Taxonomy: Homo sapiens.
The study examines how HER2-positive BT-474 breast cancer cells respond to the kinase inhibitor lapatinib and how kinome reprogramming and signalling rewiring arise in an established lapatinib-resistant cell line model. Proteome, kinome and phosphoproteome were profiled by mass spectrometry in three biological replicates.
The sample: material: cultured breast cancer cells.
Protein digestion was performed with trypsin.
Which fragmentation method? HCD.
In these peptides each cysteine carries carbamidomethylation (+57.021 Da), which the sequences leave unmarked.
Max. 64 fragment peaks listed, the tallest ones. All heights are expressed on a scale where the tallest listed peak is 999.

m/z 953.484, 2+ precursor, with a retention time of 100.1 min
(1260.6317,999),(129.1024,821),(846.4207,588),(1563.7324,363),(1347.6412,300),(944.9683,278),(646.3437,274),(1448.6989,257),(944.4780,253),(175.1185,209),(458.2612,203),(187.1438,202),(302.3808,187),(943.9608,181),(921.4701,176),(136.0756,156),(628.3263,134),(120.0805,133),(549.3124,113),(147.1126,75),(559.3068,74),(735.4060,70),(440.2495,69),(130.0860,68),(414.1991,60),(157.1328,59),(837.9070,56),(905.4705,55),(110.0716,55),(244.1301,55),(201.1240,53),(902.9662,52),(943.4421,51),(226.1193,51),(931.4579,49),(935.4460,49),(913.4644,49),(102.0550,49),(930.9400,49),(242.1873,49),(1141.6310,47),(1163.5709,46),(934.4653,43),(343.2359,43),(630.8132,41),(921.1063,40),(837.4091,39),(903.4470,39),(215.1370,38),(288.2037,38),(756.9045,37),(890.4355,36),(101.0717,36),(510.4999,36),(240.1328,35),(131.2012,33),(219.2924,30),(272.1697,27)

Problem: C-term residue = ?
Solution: R, arginine.

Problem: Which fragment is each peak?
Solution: 101.0717 is imm(Q), 120.0805 is imm(F), 175.1185 is y(1), 187.1438 is a(2), 215.1370 is b(2), 242.1873 is internal LK, 244.1301 is internal KD, 288.2037 is y(2), 343.2359 is b(3), 440.2495 is b(4)-H2O, 458.2612 is b(4), 549.3124 is y(4), 559.3068 is b(5), 628.3263 is b(6)-H2O, 630.8132 is y(10)^2, 646.3437 is b(6), 735.4060 is y(5), 837.4091 is y(14)-H2O^2, 837.9070 is y(14)-NH3^2, 846.4207 is y(14)^2, 902.9662 is y(15)^2, 921.4701 is y(6), 944.4780 is precursor-H2O^2, 944.9683 is precursor-NH3^2, 1163.5709 is y(9), 1260.6317 is y(10), 1347.6412 is y(11), 1448.6989 is y(12), 1563.7324 is y(13)

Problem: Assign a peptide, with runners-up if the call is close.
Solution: TLKDTSPGGQWWNFLR
Match confidence: secure
Competing matches: none in contention

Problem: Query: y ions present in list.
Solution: y1, y2, y4, y5, y6, y9, y10, y11, y12, y13, y14 and y15.

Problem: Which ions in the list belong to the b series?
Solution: b2, b3, b4, b5 and b6.

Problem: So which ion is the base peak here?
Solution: The ion observed at m/z 1260.6317 is y(10). It represents the last 10 residues (PGGQWWNFLR), charge 1+.